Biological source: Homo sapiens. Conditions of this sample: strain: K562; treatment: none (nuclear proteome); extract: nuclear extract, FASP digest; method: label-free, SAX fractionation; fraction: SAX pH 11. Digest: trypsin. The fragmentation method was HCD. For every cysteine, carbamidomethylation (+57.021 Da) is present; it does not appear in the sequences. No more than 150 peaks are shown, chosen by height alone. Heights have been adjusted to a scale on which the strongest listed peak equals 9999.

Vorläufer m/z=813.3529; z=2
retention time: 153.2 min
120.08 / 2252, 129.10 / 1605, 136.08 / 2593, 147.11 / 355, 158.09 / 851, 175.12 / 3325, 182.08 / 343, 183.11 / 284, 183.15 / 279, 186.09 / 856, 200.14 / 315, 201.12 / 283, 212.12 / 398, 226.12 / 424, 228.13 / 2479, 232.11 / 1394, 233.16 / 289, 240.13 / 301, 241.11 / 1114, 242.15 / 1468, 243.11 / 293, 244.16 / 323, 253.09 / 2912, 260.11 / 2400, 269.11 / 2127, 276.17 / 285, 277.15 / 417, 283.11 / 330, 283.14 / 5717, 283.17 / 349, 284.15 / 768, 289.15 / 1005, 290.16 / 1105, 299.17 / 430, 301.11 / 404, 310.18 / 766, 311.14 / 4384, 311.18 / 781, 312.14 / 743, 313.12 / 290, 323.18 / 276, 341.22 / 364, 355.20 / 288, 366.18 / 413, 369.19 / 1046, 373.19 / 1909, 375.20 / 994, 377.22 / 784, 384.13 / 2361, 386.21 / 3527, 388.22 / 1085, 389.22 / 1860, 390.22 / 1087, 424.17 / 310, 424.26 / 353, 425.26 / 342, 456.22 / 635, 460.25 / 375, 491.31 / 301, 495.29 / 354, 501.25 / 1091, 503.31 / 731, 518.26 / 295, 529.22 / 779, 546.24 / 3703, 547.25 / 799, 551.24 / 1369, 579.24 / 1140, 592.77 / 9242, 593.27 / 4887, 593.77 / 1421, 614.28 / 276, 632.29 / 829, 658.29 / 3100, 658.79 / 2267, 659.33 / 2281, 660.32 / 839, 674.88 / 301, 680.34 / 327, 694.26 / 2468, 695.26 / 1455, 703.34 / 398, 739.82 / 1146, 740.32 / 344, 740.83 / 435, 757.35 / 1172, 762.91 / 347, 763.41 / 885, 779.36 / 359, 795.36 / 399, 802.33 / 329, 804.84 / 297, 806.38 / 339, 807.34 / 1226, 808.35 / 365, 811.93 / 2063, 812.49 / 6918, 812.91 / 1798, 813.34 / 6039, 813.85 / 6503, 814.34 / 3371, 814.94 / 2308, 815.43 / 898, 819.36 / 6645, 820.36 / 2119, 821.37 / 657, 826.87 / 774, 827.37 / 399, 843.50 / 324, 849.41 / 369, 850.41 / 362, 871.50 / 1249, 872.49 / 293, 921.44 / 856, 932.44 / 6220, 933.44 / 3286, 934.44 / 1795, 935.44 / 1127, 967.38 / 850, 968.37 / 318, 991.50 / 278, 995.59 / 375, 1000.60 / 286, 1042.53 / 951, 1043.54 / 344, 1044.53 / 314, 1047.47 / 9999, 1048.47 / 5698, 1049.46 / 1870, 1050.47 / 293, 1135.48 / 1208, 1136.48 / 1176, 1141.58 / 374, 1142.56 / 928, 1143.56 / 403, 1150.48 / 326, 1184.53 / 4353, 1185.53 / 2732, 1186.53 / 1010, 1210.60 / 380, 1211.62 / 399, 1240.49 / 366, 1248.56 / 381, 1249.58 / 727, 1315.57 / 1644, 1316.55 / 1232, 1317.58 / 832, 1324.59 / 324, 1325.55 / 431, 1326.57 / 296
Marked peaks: y8 1047.47, y9(2+) 592.77, y6 819.36, y7 932.44, a2 283.14, y8+i 1048.47, y9(2+)+i 593.27, b2 311.14, y9 1184.53, y4 546.24, y3 386.21, y1 175.12, y7+i 933.44, y10(2+) 658.29, int. HD 253.09, y9+i 1185.53, imm Y 136.08, b5 694.26, int. MHD 384.13, y5 659.33, y10(2+)+i 658.79, imm F 120.08, int. MH 269.11, y6+i 820.36, y7+2i 934.44, y10 1315.57, b5+i 695.26, y9(2+)+2i 593.77, a4 551.24, b6 807.34, y11(2+) 739.82, b4 579.24, y7+3i 935.44, int. MH-28 241.11, y3-17 369.19, y9+2i 1186.53, y1-17 158.09, b7 967.38, y4+i 547.25, y4-17 529.22, a2+i 284.15, b2+i 312.14, y6+2i 821.37, y11(2+)+2i 740.83, int. HDI 366.18, b9 1240.49, a6 779.36, y11(2+)+i 740.32, y6-17 802.33, b3-18 424.17, parent-17(2+) 804.84
Matches:
  FYMHDICICPNR, near certain, 99%
Modifications: only the fixed ones | Calculated monoisotopic mass: 1624.6949 Da | Precursor error: -2.2 ppm | Explained intensity: 58% | Bonds covered: 10 of 11 | Organism: Homo sapiens | Order not shown by the fragments: P10-N11